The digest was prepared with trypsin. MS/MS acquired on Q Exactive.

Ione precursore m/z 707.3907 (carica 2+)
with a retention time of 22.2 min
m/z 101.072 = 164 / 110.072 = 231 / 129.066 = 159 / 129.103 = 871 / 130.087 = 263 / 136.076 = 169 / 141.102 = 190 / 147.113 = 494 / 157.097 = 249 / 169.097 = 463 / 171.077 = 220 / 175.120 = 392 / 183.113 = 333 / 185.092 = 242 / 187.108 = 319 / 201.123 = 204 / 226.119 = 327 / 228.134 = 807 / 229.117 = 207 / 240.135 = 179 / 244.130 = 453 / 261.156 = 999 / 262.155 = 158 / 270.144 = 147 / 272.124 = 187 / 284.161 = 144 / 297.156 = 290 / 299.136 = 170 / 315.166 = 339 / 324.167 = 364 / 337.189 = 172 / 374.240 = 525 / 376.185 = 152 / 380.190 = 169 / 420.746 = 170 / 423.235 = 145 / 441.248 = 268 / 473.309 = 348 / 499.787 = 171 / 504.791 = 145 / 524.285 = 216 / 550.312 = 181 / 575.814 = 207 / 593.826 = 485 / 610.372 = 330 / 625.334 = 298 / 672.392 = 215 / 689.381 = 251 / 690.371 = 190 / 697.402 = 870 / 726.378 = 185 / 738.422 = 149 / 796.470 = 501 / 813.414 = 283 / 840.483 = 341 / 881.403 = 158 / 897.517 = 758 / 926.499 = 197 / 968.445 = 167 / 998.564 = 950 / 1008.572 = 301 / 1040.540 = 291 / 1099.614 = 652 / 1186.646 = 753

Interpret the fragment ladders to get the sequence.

For precursor m/z 707.3907 and charge 2+: neutral mass 1412.767 Da.

From the C-terminus, the y series, with water plus one proton (19.018) as its origin:
y1 147.113: +128.095 = K
y2 261.156: +114.043 = N
y3 374.240: +113.084 = L/I
y4 473.309: +99.069 = V
y5 610.372: +137.063 = H
y6 697.402: +87.030 = S
y7 796.470: +99.068 = V
y8 897.517: +101.047 = T
y9 998.564: +101.047 = T
y10 1099.614: +101.050 = T
y11 1186.646: +87.032 = S
Step from the last y ion to MH+: 227.13 = a gap, perhaps A + R, or L/I + N, or Q + V

We read the b series from the N-terminus, starting from a proton (1.007):
b? 129.066: +128.059 = a gap, perhaps Q, or A + G
b? 228.134: +99.068 = V
b? 315.166: +87.032 = S
b? 1040.540: +725.374 = an unresolved gap
Subtract the last b ion from the whole peptide (MH+, less water): 355.22 = an unresolved gap

Combined: [gap 128.059]VSTTTVSHVLNK. These steps give only the mass of each gap. L = Leu or Ile.

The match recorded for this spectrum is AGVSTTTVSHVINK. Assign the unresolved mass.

The gap of 128.059 is AG, calculated 128.059.
Whole peptide: calculated 1412.762 Da, measured 1412.767.

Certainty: 99%
Fragment ions: [(147.113, "y1"), (261.156, "y2"), (374.240, "y3"), (473.309, "y4"), (610.372, "y5"), (697.402, "y6"), (796.470, "y7"), (897.517, "y8"), (998.564, "y9"), (499.787, "y9^2"), (1099.614, "y10"), (550.312, "y10^2"), (1186.646, "y11"), (593.826, "y11^2"), (129.066, "b2"), (228.134, "b3"), (315.166, "b4"), (1040.540, "b11"), (129.103, "y1-H2O"), (130.087, "y1-NH3"), (244.130, "y2-NH3"), (297.156, "b4-H2O"), (625.334, "b13-H2O^2"), (101.072, "a2"), (157.097, "internal-GV"), (169.097, "internal-VS-H2O"), (183.113, "internal-TV-H2O"), (187.108, "internal-VS"), (201.123, "internal-TV"), (324.167, "internal-VSH"), (423.235, "internal-VSHV"), (110.072, "immonium H")]